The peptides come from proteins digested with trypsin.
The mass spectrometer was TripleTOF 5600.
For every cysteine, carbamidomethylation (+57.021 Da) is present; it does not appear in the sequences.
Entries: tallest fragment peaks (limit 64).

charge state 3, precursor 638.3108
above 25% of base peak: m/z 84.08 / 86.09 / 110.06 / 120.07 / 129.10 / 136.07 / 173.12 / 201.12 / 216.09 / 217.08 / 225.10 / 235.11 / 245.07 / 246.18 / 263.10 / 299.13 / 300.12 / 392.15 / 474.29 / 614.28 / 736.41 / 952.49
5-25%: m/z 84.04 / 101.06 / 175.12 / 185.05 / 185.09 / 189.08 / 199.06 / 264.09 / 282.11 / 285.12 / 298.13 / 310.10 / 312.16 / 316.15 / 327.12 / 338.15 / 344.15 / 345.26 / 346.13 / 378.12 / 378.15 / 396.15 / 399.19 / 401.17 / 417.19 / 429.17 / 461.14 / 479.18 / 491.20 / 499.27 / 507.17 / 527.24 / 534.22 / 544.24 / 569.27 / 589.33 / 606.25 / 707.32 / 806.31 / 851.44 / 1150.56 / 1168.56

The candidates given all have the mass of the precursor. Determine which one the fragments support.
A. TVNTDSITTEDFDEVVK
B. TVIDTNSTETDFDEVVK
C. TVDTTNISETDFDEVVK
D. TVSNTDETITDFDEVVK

Which one? C, TVDTTNISETDFDEVVK. Matching the b and y ions to the spectrum gives 5 for A, 5 for B, 8 for C and 5 for D.

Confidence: almost certain
Peak identities: 246.18 (y2), 345.26 (y3), 474.29 (y4), 589.33 (y5), 1168.56 (y10), 201.12 (b2), 316.15 (b3), 417.19 (b4), 399.19 (b4-H2O), 614.28 (b6-H2O)